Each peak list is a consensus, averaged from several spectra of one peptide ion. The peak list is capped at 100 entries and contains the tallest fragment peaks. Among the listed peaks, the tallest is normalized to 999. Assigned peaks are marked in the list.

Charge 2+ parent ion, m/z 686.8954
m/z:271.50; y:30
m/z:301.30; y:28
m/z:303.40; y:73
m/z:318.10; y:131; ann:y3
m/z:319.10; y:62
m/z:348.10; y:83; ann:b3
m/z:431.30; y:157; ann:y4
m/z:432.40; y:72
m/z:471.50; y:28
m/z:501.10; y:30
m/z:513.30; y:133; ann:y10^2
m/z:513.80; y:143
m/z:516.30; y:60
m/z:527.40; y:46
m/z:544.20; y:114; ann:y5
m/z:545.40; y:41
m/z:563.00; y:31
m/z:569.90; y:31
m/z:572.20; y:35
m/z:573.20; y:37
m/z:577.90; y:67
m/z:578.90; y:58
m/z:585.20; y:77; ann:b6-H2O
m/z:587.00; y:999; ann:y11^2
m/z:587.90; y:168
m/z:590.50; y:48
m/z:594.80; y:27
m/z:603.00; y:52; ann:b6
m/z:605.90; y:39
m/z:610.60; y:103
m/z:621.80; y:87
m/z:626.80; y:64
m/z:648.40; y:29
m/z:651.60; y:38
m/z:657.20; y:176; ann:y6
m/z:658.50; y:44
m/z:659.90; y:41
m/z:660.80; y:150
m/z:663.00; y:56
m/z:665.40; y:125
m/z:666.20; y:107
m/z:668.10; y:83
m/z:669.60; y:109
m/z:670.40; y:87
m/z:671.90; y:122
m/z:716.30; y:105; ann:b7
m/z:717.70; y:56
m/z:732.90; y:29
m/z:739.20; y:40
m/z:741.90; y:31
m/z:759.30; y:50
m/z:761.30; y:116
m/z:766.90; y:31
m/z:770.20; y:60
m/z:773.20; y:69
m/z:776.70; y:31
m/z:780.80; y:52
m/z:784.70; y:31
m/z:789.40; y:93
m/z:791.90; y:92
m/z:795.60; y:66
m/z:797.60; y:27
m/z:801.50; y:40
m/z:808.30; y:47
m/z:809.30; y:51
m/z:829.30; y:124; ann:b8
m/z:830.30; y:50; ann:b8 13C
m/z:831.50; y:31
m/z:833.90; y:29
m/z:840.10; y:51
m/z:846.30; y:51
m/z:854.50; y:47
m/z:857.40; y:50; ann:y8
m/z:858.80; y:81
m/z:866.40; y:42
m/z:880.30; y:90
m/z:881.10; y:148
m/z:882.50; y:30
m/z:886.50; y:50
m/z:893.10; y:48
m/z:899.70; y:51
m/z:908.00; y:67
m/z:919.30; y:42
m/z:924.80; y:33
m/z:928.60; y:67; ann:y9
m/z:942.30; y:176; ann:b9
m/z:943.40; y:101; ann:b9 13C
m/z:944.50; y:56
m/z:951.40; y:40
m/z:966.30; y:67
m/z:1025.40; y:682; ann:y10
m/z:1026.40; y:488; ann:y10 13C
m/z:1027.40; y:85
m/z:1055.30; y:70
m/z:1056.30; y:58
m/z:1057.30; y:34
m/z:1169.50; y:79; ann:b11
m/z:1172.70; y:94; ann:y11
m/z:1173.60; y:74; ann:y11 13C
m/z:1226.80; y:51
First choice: AEFPASLLILNGK
Reliability: firm
Modified residues: none | Matched intensity: 46% | Bond coverage: 10 of 12

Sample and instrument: Organism(s): Escherichia coli. The fragments were produced by CID. Fragments were measured at unit resolution, so match them within 0.5 m/z.